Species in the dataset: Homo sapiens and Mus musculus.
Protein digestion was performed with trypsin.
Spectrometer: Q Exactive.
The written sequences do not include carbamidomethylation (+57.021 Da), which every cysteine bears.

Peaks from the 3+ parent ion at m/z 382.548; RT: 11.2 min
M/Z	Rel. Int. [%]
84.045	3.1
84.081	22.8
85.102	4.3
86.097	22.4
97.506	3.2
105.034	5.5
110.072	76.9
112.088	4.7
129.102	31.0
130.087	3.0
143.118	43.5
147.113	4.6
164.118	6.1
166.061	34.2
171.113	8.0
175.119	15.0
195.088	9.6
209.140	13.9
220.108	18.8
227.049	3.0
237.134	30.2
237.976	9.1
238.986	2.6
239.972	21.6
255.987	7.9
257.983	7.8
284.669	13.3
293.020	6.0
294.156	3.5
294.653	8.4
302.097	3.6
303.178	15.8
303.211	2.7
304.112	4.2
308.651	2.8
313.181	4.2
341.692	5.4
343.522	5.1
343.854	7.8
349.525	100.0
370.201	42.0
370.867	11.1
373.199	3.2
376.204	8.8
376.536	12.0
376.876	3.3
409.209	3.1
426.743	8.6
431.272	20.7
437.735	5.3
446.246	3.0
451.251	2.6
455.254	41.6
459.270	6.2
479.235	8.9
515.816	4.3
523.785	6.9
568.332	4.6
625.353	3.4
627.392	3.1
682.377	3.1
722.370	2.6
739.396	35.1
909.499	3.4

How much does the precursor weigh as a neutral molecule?
Evaluating 3 × (m/z − 1.00728) gives 1144.622 Da.

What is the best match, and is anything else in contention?
#1 VHGIGGGHKQR - high, 99%

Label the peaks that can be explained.
y1 = 175.12 | y2 = 303.18 | y3 = 431.27 | y4 = 568.33 | y4++ = 284.67 | y5 = 625.35 | y5++ = 313.18 | y6 = 682.38 | y6++ = 341.69 | y7 = 739.40 | y7++ = 370.20 | y8++ = 426.74 | y9 = 909.50 | y9++ = 455.25 | y10++ = 523.79 | y10+++ = 349.53 | b2 = 237.13 | b3 = 294.16 | y7-NH3 = 722.37 | a2 = 209.14 | precursor-NH3+++ = 376.88 | internal GI-CO = 143.12 | internal GI = 171.11 | internal HG = 195.09 | imm Q-NH3 = 84.05 | imm K-NH3 = 84.08 | imm L/I = 86.10 | imm H = 110.07 | imm R-NH3 = 112.09